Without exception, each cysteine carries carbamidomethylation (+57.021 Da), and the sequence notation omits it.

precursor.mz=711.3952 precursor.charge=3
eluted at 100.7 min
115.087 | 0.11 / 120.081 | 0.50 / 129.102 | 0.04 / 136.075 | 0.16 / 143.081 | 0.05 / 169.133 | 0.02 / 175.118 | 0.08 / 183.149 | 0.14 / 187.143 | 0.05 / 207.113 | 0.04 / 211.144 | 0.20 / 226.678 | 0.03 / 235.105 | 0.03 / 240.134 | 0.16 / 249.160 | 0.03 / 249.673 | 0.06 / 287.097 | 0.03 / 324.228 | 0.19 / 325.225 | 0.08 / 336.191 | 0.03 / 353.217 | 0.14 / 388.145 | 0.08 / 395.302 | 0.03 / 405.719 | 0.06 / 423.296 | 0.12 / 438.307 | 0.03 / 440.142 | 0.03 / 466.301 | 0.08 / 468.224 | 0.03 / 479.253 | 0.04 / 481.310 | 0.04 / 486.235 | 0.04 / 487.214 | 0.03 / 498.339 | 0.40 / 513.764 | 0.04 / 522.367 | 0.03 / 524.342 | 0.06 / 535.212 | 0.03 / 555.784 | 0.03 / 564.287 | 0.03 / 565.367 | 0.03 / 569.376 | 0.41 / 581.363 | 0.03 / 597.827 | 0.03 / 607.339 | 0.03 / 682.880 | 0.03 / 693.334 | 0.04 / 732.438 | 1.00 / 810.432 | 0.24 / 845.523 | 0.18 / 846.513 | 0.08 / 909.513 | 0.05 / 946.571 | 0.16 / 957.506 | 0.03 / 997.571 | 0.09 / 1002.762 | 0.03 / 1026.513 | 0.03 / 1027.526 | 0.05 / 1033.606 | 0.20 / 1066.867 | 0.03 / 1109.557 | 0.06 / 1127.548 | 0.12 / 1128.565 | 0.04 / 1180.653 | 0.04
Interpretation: (+43.01)-VPIIVTGNDFSTLYAPLIR
Assignment confidence: high, 85%
Could also be: anything else [very low, 15%]
PTMs: carbamylation on the N-terminus | Elemental formula: C99H158N24O28 | Calculated mass: 2131.1677 Da | Precursor mass error: -1.9 ppm | Intensity explained: 75% | Bond coverage: 12 of 18 | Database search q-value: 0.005 | Measured neutral mass: 2131.164 Da | Stretches of unproven order: T6-F10, P16-I18
Matched peaks: 115.087: a1; 120.081: imm(F); 136.075: imm(Y); 143.081: b1; 175.118: y1; 183.149: internal PI-CO; 207.113: internal FS-CO; 211.144: internal PI; 235.105: internal FS; 240.134: b2; 249.673: y4^2+; 287.097: internal GND; 324.228: internal PII; 325.225: a3; 353.217: b3; 388.145: internal TGND; 423.296: internal PIIV; 438.307: a4; 466.301: b4; 481.310: y4-NH3; 498.339: y4; 524.342: internal PIIVT; 565.367: b5; 569.376: y5; 581.363: internal PIIVTG; 732.438: y6; 845.523: y7; 946.571: y8; 1033.606: y9

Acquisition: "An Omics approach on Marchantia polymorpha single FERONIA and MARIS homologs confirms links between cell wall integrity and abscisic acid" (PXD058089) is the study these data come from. Species: Marchantia polymorpha. The sample: run type: fraction series; material: thallus with rhizoids; pooled conditions: Tak-1, Tak-2, Mpfer-1, Mpmri-1; extract: strong cation exchange fractionation; fraction: SCX fraction 7. Proteins were cut into peptides with trypsin. Spectra were recorded on Q Exactive Plus using HCD fragmentation.